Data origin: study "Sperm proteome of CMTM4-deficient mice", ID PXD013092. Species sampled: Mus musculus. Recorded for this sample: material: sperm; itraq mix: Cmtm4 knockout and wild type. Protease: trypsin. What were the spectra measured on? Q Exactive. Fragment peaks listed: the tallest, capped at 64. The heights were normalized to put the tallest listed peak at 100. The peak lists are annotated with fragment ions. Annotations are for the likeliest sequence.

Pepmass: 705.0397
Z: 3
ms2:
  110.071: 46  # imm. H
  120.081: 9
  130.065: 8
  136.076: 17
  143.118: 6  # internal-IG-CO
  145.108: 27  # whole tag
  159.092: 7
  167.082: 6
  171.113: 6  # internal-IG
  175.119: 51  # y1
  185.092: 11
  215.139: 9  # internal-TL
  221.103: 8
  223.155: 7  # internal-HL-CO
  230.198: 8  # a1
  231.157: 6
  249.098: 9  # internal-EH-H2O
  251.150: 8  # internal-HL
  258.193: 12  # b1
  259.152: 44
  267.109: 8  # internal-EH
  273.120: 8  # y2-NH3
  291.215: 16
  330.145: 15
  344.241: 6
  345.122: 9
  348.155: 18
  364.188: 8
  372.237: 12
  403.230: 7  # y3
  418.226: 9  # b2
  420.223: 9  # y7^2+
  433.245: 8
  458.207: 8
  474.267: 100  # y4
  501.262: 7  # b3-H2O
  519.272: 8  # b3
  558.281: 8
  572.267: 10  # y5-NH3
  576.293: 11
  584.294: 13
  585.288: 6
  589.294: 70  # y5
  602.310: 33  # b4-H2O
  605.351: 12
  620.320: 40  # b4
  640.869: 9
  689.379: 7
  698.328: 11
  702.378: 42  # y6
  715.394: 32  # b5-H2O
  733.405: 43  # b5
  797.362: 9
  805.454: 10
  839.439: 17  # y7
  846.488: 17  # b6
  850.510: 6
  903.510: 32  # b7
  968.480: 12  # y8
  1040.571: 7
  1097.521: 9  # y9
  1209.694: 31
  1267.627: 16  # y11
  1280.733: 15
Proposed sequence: [+144.1021]-IC[+57.0215]TTLIGLEEHLN[+0.9840]ALDR - almost certain
Calculated mass: 2112.1007 Da
Error: -1.6 ppm
Intensity explained: 66%
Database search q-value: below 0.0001
Observed mass: 2112.097 Da
Stretches of unproven order: L15-D16